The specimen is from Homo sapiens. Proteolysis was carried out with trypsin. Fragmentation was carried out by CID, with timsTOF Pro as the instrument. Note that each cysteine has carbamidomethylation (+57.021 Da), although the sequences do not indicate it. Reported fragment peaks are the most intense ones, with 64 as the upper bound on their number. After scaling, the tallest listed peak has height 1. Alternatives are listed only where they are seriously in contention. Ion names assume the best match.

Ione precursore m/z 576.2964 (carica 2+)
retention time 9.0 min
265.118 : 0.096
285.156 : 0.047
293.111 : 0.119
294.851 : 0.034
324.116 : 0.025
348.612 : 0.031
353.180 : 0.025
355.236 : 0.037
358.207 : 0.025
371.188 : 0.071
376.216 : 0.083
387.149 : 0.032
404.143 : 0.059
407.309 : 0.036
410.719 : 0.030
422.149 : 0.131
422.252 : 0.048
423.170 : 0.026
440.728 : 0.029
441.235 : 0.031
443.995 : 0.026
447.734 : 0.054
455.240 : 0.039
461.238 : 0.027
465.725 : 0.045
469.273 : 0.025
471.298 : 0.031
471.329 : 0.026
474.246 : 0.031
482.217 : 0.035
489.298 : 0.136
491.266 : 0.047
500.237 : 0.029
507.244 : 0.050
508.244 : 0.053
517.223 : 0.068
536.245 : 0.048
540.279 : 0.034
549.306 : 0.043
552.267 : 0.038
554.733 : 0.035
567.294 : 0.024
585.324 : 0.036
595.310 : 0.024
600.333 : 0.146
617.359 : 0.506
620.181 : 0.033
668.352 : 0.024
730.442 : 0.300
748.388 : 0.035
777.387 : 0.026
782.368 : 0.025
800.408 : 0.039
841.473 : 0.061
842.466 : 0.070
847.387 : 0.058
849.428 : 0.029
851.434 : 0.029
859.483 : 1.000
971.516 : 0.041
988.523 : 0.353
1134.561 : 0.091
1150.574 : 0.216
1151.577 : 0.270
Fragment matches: 617.36 (y5), 730.44 (y6), 859.48 (y7), 988.52 (y8), 293.11 (b2), 422.15 (b3), 600.33 (y5-NH3), 841.47 (y7-H2O), 842.47 (y7-NH3), 971.52 (y8-NH3), 404.14 (b3-H2O), 517.22 (b4-H2O), 265.12 (a2), 567.29 (p-H2O 2+)
Proposed sequence: YEEIAQRSR (likely)
Neutral mass: 1150.578 Da